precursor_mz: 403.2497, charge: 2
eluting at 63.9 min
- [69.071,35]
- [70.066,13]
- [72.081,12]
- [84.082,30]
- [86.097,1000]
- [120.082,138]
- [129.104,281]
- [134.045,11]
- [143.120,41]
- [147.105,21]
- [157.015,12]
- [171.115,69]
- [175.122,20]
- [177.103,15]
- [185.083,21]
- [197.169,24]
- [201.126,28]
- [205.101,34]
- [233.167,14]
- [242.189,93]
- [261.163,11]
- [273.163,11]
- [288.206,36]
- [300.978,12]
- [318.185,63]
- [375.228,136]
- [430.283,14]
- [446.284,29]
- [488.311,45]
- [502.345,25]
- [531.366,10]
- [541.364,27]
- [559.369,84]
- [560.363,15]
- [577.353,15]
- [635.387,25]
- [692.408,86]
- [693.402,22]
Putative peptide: IGFIKLD
Certainty: likely
Next best: LGFIVEK (long shot)
Fragment annotation under the best match: 86.097: immonium L/I, 120.082: immonium F, 375.228: y3, 242.189: internal-IK, 692.408: y6, 559.369: b5, 171.115: b2, 318.185: b3, 488.311: y4, 143.120: a2, 205.101: internal-GF, 84.082: immonium K-NH3, 446.284: internal-GFIK, 541.364: b5-H2O, 502.345: internal-FIKL, 635.387: y5, 177.103: internal-GF-CO, 233.167: internal-FI-CO, 134.045: y1, 261.163: internal-FI

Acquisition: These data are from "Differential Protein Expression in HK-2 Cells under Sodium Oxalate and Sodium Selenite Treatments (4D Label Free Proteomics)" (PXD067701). Origin (species): Homo sapiens. Sample conditions: strain: HK-2; material: cells. Protease used: trypsin. Instrument: Q Exactive, HCD.